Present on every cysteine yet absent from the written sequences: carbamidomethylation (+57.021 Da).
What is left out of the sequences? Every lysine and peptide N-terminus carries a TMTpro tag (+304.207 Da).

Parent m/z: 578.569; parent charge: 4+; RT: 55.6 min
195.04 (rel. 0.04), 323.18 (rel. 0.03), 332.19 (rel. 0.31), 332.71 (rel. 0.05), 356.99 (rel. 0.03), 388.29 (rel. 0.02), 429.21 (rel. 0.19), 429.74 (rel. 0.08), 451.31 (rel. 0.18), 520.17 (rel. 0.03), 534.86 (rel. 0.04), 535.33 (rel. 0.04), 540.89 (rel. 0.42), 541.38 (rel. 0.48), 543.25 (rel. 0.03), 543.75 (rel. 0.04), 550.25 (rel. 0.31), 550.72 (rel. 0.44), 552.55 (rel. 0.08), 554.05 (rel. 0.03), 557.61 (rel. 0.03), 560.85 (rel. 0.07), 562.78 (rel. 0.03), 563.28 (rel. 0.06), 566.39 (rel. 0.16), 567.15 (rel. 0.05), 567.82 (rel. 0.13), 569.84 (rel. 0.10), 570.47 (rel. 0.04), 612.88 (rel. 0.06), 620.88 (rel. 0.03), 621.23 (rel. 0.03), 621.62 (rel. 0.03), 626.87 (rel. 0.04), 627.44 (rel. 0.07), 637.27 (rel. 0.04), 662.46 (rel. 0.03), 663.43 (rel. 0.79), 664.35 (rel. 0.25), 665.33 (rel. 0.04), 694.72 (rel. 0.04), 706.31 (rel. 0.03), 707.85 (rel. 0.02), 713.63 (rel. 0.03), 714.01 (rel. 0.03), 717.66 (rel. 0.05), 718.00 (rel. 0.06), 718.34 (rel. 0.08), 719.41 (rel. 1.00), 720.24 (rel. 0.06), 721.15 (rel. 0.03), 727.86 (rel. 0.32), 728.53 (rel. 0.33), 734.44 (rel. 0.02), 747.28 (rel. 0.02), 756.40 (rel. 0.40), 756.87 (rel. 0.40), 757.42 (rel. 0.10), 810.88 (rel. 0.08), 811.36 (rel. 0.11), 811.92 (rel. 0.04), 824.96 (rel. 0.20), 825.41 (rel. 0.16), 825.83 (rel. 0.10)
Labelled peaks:
451.31  y1 +K
566.39  y2 +D
663.43  y3 +P
332.19  y3++
429.21  y5++ +GH
612.88  b8++
727.86  b10++ +TE
756.87  b11++ +G
824.96  b12++ +H
550.72  b12+++
664.35  y3 isotope
Proposed peptide: RLFTSESVTEGHPDK
P(correct): 0.99
PTMs: only the fixed ones
Calculated monoisotopic mass: 2310.2465 Da
Intensity explained: 38%
Bond coverage: 6 of 14
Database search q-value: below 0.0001
Protein match: S-adenosylmethionine synthase (metK, A0ABY3WMX8)
Order not shown by the fragments: R1-V8, T9-E10

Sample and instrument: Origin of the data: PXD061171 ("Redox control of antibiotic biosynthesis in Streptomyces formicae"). The sample analysed here came from Streptomyces formicae. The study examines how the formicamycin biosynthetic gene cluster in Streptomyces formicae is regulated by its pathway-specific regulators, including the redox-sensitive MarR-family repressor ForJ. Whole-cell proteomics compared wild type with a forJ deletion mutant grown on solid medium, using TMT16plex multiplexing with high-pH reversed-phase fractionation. Experimental condition: material: whole-cell biomass; medium: SFM agar; time: 5 days growth. Digested with trypsin. The peptide ions were fragmented by CID; the mass spectrometer was Orbitrap Eclipse. Low-resolution MS/MS; allow 0.5 m/z on fragment masses.